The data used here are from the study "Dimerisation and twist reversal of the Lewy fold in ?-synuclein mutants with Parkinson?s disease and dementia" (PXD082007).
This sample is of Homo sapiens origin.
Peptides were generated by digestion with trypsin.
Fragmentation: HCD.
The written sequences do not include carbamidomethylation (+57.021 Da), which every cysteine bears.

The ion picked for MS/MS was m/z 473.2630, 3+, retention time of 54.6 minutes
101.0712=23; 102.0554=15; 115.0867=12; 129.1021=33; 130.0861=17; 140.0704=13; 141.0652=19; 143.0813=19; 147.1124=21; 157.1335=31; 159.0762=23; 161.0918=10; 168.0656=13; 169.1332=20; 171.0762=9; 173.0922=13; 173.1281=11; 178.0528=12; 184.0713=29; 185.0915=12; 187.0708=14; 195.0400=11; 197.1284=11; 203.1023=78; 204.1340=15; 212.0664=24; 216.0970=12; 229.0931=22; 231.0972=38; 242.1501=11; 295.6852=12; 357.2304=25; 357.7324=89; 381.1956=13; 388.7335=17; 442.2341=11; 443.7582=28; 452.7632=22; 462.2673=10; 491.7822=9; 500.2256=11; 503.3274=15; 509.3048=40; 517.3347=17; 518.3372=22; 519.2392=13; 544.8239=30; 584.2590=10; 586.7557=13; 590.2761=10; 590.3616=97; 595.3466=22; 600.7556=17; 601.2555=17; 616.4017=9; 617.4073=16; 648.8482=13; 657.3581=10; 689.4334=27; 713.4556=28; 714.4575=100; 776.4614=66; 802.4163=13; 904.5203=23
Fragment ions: 101.07 -> Imm-Q; 129.10 -> y1-H2O+; 130.09 -> y1-NH3+; 147.11 -> y1+; 212.07 -> b2-NH3+; 229.09 -> b2+; 295.69 -> y5++; 388.73 -> y7++; 443.76 -> y8-H2O++; 452.76 -> y8++; 503.33 -> y4+; 509.30 -> y9++; 544.82 -> y10++; 590.36 -> y5+; 595.35 -> y11++; 689.43 -> y6+; 776.46 -> y7+; 904.52 -> y8+
Proposed sequence: NNTALQSVSLRSK, probability 99%
Modified residues: none
Precursor error: -0.9 ppm
Backbone bonds with an ion: 9 of 12
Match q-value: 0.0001
Protein's organism: Homo sapiens